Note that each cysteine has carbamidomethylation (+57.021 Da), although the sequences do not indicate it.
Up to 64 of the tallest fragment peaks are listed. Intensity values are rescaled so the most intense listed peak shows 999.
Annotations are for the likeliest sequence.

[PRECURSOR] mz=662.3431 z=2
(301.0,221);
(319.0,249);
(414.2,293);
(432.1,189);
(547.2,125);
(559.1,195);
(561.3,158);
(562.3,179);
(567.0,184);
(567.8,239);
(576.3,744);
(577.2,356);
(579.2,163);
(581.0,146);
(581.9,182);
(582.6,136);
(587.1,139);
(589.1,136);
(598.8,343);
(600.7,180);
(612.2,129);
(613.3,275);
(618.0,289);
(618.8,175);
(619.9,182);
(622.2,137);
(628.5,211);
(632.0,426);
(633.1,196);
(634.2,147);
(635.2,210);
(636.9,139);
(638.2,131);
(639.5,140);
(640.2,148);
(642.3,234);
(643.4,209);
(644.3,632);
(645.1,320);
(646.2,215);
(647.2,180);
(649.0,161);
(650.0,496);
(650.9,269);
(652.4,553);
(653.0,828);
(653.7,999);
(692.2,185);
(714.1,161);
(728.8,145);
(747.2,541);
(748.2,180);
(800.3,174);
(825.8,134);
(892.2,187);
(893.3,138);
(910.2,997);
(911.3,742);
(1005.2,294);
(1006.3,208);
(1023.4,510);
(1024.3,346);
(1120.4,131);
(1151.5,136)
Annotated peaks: 301.0: b3, 319.0: y3, 432.1: y4, 559.1: b5-H2O, 576.3: y10²⁺, 632.0: y6, 633.1: y6 M+1, 653.0: precursor-H2O²⁺, 692.2: b6, 747.2: y7, 748.2: y7 M+1, 892.2: b8, 893.3: b8 M+1, 910.2: y8, 911.3: y8 M+1, 1005.2: b9, 1006.3: b9 M+1, 1023.4: y9, 1024.3: y9 M+1, 1120.4: b10, 1151.5: y10
Candidate peptides:
1) ATQLYDSLIN(+0.98)GK - 0.98
Mods: deamidation on N10
Monoisotopic mass: 1322.6718 Da
Error: -0.1 ppm
Share of listed intensity explained: 43%
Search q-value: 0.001
From protein: PPIase cyclophilin-type domain-containing protein (KP509_25G015100, A0A8T2RQX2)
Protein's organism: Ceratopteris richardii
Residues the ladder does not order: A1-T2, S7-L8, G11-K12

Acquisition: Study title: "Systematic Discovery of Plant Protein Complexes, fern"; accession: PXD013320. The material is from Ceratopteris richardii. The sample: run type: fraction series; material: frond extract; extract: native extract, size exclusion chromatography. Peptides were produced with trypsin as the protease. Instrument for these spectra: Orbitrap Fusion. Expect fragment mass errors of up to 0.5 m/z.